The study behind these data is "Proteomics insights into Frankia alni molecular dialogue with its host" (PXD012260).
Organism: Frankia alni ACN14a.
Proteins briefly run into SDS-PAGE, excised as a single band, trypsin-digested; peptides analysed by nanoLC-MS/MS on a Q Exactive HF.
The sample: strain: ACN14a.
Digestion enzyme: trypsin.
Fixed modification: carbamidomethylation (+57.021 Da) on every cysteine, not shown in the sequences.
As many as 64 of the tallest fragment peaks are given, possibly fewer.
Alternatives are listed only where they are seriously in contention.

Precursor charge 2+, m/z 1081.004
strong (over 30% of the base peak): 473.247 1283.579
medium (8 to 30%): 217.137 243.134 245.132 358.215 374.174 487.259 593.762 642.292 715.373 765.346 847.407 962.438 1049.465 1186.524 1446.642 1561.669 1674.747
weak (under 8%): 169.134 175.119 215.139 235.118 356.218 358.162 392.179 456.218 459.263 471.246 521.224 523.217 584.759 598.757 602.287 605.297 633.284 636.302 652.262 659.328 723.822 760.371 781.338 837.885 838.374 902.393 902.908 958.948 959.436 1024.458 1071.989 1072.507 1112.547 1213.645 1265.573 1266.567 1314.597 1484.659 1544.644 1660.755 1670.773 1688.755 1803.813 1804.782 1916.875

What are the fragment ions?
y1	175.119
y4	473.247
y5	659.328
y6	760.371
y7	847.407
y8	962.438
y9	1049.465
y10	1186.524
y10^2+	593.762
y11	1283.579
y11^2+	642.292
y12	1446.642
y12^2+	723.822
y13	1561.669
y13^2+	781.338
y14	1674.747
y14^2+	837.885
y15	1803.813
y15^2+	902.393
y16	1916.875
y16^2+	958.948
y17^2+	1024.458
b2	245.132
b3	358.215
b4	487.259
b6	715.373
b9	1112.547
b11	1314.597
b14	1688.755
y4-17	456.218
y10-18^2+	584.759
y11-18	1265.573
y11-17	1266.567
y11-18^2+	633.284
y13-17	1544.644
b13-18	1484.659
b14-18	1670.773
a2	217.137
a4	459.263
precursor-18^2+	1071.989
precursor-17^2+	1072.507
int LE-28	215.139
int PH	235.118
int LE	243.134
int LEI	356.218
int EID	358.162
int MLE	374.174
int IDY	392.179
int LEID	471.246
int EIDY	521.224

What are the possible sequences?
#1 IMLEIDYPHSDSTWPNSR, probability 0.99

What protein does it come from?
Amidohydrolase-related domain-containing protein (FRAAL3131, Q0RL30), residues 325 to 342.

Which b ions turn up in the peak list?
b2, b3, b4, b6, b9, b11 and b14.

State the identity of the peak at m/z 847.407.
m/z 847.407 corresponds to y7, i.e. the last 7 residues (STWPNSR), charge 1+.

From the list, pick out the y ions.
y1, y4, y5, y6, y7, y8, y9, y10, y11, y12, y13, y14, y15, y16 and y17.